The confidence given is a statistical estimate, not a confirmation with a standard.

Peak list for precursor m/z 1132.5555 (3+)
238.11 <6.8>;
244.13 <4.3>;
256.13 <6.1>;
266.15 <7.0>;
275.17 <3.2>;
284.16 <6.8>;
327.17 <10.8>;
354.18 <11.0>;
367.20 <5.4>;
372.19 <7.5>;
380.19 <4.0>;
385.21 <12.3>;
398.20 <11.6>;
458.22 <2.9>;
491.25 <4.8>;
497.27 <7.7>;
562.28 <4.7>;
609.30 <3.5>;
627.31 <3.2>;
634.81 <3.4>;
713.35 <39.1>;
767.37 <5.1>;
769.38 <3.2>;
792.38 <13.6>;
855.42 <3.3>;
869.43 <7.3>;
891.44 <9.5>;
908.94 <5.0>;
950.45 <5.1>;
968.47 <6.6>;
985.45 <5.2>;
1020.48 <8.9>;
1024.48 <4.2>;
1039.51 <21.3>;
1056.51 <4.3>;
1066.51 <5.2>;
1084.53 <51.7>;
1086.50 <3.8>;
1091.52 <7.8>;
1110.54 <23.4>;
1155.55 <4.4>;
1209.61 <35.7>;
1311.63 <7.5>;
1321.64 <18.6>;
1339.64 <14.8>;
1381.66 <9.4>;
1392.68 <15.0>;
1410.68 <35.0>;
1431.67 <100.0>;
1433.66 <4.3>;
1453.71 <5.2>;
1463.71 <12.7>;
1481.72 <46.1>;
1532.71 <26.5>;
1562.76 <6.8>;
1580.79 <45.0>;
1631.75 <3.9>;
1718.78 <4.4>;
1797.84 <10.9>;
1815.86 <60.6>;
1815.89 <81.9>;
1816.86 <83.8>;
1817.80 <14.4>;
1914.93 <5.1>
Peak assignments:
- 275.17: y(3) +AGK
- 491.25: y(5) +SE
- 562.28: y(6) +A
- 792.38: y(8) +TE
- 891.44: y(9) +V
- 1020.48: y(10) +E
- 1091.52: y(11) +A
- 1431.67: y(14) +PNE
- 1532.71: y(15) +T
- 1631.75: y(16) +V
- 1718.78: y(17) +S
- 1815.86: y(18) +P
- 1914.93: y(19) +V
- 244.13: b(3) +AAT
- 372.19: b(4) +Q
- 627.31: b(7) +PGT
- 985.45: b(10) +KDD
- 1084.53: b(11) +V
- 634.81: b(13)++ +PS
- 1339.64: b(14) +A
- 1410.68: b(15) +A
- 1481.72: b(16) +A
- 1580.79: b(17) +V
- 1797.84: y(18)-H2O
- 354.18: b(4)-H2O
- 609.30: b(7)-H2O
- 1066.51: b(11)-H2O
- 1321.64: b(14)-H2O
- 1392.68: b(15)-H2O
- 1463.71: b(16)-H2O
- 1562.76: b(17)-H2O
- 256.13: int PGT
- 266.15: int VPS-H2O
- 284.16: int VPS
- 327.17: int TQP
- 385.21: int PSVT
- 398.20: int ATQP
- 458.22: int KDDV
- 497.27: int PSAAAV
- 1816.86: y(18) 13C
Call: AATQPGTKDDVPSAAAVPSVTPNEAEVTEASEAGK (99%)
PTMs: none
Share of listed intensity explained: 69%
Bond coverage: 21 of 34
Protein match: HTH La-type RNA-binding domain-containing protein (SMACR_04297, A0A8S9A0Q2)
Residues: 16-50
Taxon: Sordaria macrospora
Precursor neutral mass: 3394.645 Da
Order not shown by the fragments: A1-T3, P5-T7, K8-D10, P12-S13, P22-E24, T28-E29, S31-E32, A33-K35

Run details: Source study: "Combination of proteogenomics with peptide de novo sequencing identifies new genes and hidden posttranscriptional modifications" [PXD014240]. Sample organism: Sordaria macrospora. The sample: strain: R19027 (wild type); genotype: wild type; genome: PRJNA391581; material: mycelium; time: 7 days; medium: BMM liquid medium; method: trypsin digestion, pH 8. Protease: trypsin.